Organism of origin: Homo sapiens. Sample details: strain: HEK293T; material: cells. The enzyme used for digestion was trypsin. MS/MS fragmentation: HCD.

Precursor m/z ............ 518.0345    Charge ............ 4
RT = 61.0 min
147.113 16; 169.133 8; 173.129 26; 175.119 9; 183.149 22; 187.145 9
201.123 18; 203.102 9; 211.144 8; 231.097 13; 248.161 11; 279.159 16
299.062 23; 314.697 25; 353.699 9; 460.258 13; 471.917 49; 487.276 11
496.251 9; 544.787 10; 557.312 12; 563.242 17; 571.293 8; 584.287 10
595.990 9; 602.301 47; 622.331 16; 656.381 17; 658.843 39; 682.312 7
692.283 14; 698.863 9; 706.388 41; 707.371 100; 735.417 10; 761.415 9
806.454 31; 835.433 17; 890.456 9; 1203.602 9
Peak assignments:
707.37 y13(2+)
471.92 y13(3+)
602.30 y11(2+)
658.84 y12(2+)
173.13 internal SL-28
183.15 internal PL-28
201.12 internal SL
656.38 b6
279.16 b5(2+)
147.11 y1
460.26 b4
557.31 b5
248.16 y2
487.28 y9(2+)
735.42 b7-18
544.79 y10(2+)
1203.60 y11
698.86 y13-17(2+)
211.14 internal PL
Candidate peptides:
1. LKM(ox)APVPLDDSNRPASLTK (almost certain)
Modifications: oxidation on M3
Molecular formula: C89H153N25O29S
Theoretical neutral mass: 2068.0987 Da
Precursor mass error: +4.9 ppm
Intensity explained: 59%
Bonds covered: 9 of 18
Protein match: Bcl-2-associated transcription factor 1 (BCLAF1, Q9NYF8)
Location: 549-567
Taxon: Homo sapiens
Residues whose order the peaks leave open: L1-A4, S11-L17